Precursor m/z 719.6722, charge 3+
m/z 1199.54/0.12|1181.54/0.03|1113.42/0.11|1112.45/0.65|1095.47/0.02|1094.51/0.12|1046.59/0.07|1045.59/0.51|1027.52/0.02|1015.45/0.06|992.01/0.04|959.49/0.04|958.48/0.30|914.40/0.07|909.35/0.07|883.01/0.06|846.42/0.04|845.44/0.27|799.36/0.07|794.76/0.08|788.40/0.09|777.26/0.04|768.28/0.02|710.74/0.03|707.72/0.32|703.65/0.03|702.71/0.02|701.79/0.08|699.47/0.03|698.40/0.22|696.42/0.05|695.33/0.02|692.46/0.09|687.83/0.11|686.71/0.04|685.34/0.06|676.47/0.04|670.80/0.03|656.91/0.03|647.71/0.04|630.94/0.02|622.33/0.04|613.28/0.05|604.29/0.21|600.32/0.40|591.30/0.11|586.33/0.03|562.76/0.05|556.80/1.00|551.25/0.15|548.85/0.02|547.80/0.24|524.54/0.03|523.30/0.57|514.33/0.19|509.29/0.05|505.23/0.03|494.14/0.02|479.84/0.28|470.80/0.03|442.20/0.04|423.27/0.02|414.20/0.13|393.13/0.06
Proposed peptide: (tmt)-ASDTPSGLSPTDTM(ox)GTAM(ox)R
Certainty: 99%
Elemental formula: C83[13C]4H146N23[15N]O35S2; Mass error: +0.9 ppm; Intensity explained: 80%; Bond coverage: 12 of 18; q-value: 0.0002; Protein: RNA polymerase II-associated protein 1 (RPAP1, Q9BWH6); Protein's organism: Homo sapiens; Precursor neutral mass: 2155.995 Da; Order not fixed by the main ion series: A1-T4, P5-S6, G15-T16, A17-M18
Identified fragments: {"y10²⁺": 556.80, "y10": 1112.45, "b9²⁺": 523.30, "b9": 1045.59, "y11²⁺": 600.32, "b8": 958.48, "b8²⁺": 479.84, "b7": 845.44, "y10-H2O²⁺": 547.80, "y6": 698.40, "b4": 604.29, "b9-H2O²⁺": 514.33, "y5": 551.25, "y11": 1199.54, "y10-H2O": 1094.51, "y10 isotope": 1113.42, "y11-H2O²⁺": 591.30, "b6": 788.40, "y7": 799.36, "y8": 914.40, "b9 isotope": 1046.59, "y9": 1015.45, "y13²⁺": 685.34, "y3": 393.13, "b16²⁺": 883.01, "y15²⁺": 777.26, "b7 isotope": 846.42, "b8 isotope": 959.49, "b11²⁺": 622.33, "b18²⁺": 992.01, "b4-H2O": 586.33, "y12²⁺": 656.91, "y6 isotope": 699.47, "y11-H2O": 1181.54, "b9-H2O": 1027.52}

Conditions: Sample source (organism): Homo sapiens. Recorded for this sample: run type: fraction series; strain: Jurkat; material: cells; health: T-cell acute lymphoblastic leukemia cell line; time: 4 hours; tmt channels: vehicle (DMSO) x3, ALV1 1 µM, ALV2 1 µM; fraction: 7. The peptides come from proteins digested with trypsin. Spectra from Orbitrap Fusion Lumos, fragmentation method CID. Fragment tolerance: 0.5 m/z.